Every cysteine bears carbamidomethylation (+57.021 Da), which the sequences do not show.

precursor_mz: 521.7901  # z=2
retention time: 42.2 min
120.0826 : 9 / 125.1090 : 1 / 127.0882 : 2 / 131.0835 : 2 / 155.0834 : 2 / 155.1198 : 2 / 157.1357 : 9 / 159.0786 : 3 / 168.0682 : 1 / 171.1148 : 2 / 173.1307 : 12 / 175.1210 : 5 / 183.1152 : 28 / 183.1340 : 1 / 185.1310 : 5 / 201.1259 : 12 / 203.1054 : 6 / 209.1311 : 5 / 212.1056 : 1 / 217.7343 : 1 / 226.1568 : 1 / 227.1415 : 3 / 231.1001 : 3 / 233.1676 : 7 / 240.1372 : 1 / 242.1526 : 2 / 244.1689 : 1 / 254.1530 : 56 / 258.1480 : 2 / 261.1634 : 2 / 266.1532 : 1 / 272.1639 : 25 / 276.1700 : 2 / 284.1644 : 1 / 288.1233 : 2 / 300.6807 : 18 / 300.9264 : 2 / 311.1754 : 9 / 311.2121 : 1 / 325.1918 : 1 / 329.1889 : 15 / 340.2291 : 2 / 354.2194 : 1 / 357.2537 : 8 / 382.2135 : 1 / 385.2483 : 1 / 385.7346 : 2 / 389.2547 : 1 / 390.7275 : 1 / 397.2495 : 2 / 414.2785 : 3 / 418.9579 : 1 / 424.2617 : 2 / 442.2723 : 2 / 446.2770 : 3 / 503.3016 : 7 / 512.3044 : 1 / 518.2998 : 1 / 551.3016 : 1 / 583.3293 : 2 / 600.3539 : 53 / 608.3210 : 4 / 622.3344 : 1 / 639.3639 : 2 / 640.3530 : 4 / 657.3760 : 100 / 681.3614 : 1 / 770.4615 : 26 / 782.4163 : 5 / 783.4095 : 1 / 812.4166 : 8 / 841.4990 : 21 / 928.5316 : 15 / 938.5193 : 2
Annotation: {"518.2998": "y5", "681.3614": "y6 +Y", "782.4163": "y7 +T", "261.1634": "b2 +FI", "233.1676": "a2", "120.0826": "F immonium"}
Best match: FITYSNLGK
Confidence in the match: probable, 90%
Monoisotopic mass: 1041.5495 Da; Mass error: +15.5 ppm; Cleavages seen: 3 of 8; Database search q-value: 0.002; Precursor neutral mass: 1041.566 Da

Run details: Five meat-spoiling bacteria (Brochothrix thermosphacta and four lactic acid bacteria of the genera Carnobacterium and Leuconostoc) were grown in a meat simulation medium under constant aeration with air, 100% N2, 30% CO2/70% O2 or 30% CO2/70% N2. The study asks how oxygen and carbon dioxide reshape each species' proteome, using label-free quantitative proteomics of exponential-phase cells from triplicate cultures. The sample: material: bacterial cells; medium: meat simulation medium; time: exponential growth phase. Proteins were digested with trypsin. Acquisition details: instrument Q Exactive HF-X, fragmentation HCD.